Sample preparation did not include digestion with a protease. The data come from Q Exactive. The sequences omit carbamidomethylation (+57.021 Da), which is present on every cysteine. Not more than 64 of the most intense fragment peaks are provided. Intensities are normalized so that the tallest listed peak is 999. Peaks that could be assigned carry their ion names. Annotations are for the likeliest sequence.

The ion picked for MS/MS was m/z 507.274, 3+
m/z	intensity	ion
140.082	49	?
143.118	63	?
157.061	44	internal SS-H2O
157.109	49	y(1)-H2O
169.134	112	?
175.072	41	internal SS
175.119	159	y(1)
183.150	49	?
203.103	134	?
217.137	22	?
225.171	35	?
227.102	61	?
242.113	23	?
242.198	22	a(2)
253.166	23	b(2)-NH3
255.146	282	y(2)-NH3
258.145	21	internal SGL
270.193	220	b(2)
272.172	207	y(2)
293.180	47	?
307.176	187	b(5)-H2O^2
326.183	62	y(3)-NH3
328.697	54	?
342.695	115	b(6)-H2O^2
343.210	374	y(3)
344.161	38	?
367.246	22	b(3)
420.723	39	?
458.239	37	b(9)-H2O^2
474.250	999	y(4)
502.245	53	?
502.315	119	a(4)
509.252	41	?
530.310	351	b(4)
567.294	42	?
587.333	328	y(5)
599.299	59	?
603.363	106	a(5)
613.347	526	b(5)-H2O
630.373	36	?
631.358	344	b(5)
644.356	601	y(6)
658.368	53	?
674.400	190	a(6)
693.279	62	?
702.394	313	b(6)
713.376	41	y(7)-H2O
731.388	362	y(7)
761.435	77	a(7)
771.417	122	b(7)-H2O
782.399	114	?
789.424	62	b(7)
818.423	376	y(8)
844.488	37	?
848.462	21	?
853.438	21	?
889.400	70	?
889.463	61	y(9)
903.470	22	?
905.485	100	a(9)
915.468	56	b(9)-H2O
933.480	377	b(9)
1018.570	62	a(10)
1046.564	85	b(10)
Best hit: RLPYTASSGLMAPR (almost certain)
Mods: none; Calculated monoisotopic mass: 1518.7977 Da; Matched intensity: 85%; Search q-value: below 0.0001; Species: Mus musculus; Residues whose order the peaks leave open: R1-L2